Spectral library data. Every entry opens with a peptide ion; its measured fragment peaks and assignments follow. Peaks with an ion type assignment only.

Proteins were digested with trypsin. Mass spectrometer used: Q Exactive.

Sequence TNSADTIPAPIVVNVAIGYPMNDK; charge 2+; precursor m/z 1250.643
211.144:279 = internal IP
216.098:585 = b2
285.121:244 = b3-18
303.130:448 = b3
310.213:651 = internal PIV
356.157:254 = b4-18
357.140:473 = b4-17
376.183:349 = y3
379.235:659 = internal IPAP
388.146:606 = internal NSAD
409.281:428 = internal PIVV
458.172:522 = internal PMND
471.185:447 = b5-18
472.169:307 = b5-17
478.302:1009 = internal PAPIV
489.196:511 = b5
572.230:1393 = b6-18
577.371:696 = internal PAPIVV
587.248:339 = y5-17
590.243:616 = b6
604.276:5308 = y5
622.393:800 = internal PIVVNV
675.331:231 = a7
685.317:854 = b7-18
686.303:452 = b7-17
703.327:341 = b7
767.340:555 = y6
824.362:2966 = y7
937.452:1332 = y8
1008.486:2230 = y9
1107.544:418 = y10
1221.596:1487 = y11
1320.667:1375 = y12
1419.724:564 = y13
1629.860:2290 = y15
1797.957:10000 = y17
How sure: 0.99

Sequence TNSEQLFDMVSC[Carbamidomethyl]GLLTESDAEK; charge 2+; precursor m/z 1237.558
199.072:286 = b2-17
216.098:1349 = b2
217.082:560 = internal SE
242.150:271 = internal QL
258.109:353 = internal EQ
258.144:337 = y2-18
276.155:346 = y2
285.119:240 = b3-18
303.130:721 = b3
327.129:484 = internal SEQ-18
345.141:1074 = internal SEQ
347.192:1076 = y3
414.162:709 = b4-18
415.144:263 = b4-17
432.174:847 = b4
462.220:718 = y4
542.221:732 = b5-18
543.207:600 = b5-17
549.252:2949 = y5
560.231:835 = b5
645.319:313 = a6
655.307:922 = y12^2+
673.315:920 = b6
678.293:1772 = y6
779.341:4272 = y7
874.409:297 = y8-18
892.428:3481 = y8
917.393:268 = b8-18
918.385:237 = b8-17
935.403:444 = b8
1005.511:710 = y9
1062.531:3025 = y10
1066.448:342 = b9
1148.490:326 = b10-17
1222.561:2177 = y11
1291.581:594 = y12-18
1309.595:10000 = y12
1390.642:291 = y13-18
1408.662:3438 = y13
1539.704:3447 = y14
1654.730:4993 = y15
1801.792:5239 = y16
How sure: 0.99

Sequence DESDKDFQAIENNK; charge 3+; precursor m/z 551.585
120.081:4033 = F immonium
129.102:7549 = y1-18
130.087:807 = y1-17
147.113:1010 = y1
157.134:1176 = internal AI-28
185.129:655 = internal AI
217.082:10000 = a2
245.077:3696 = b2
261.156:2642 = y2
358.172:1036 = y3-17
375.199:3394 = y3
446.189:2786 = internal SDKD
462.198:698 = internal DFQA
486.231:3098 = y4-18
487.220:983 = y4-17
504.242:6606 = y4
557.220:1382 = b5-18
617.326:5400 = y5
671.338:839 = y6-17
672.248:1493 = b6-18
688.363:8306 = y6
690.259:3210 = b6
704.841:624 = y12^2+
799.397:2145 = y7-17
809.332:1144 = a7
816.423:662 = y7
837.326:1584 = b7
963.494:812 = y8
1061.494:889 = y9-17
1078.516:2185 = y9
1206.614:673 = y10
How sure: 0.99